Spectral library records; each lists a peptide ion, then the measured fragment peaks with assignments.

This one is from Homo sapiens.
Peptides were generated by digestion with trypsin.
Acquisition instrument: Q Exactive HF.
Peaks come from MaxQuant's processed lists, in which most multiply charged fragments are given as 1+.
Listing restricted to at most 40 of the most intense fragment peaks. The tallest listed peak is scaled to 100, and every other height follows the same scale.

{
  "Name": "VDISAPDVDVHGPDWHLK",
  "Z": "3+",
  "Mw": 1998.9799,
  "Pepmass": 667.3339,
  "mz_array": [147.113, 169.097, 173.128, 183.112, 187.107, 201.123, 202.081, 213.086, 215.102, 217.239, 229.117, 260.196, 272.172, 298.140, 312.155, 355.158, 359.027, 397.255, 427.181, 583.334, 593.245, 635.314, 663.309, 706.328, 758.869, 795.413, 852.438, 989.491, 1088.553, 1203.596, 1204.582, 1227.551, 1255.542, 1302.653, 1368.617, 1417.677, 1514.718, 1514.736, 1585.764, 1672.798],
  "intensity_array": [22, 23, 16, 22, 36, 43, 23, 42, 59, 26, 18, 33, 19, 17, 21, 15, 22, 24, 82, 46, 21, 18, 25, 20, 15, 16, 84, 91, 29, 19, 17, 42, 49, 33, 16, 17, 23, 100, 29, 23],
  "ion": ["y1", "internal-AP", "internal-IS-CO", "internal-IS-H2O", "a2", "internal-IS", "", "internal-PD", "b2", "", "internal-DI", "y2", "", "", "internal-PDV", "", "", "y3", "internal-PDVD", "y4", "", "", "internal-PDVDVH", "", "", "y6", "y7", "y8", "y9", "y10", "", "", "", "", "", "", "", "y13", "y14", "y15"]
}
Confidence in the match: 0.99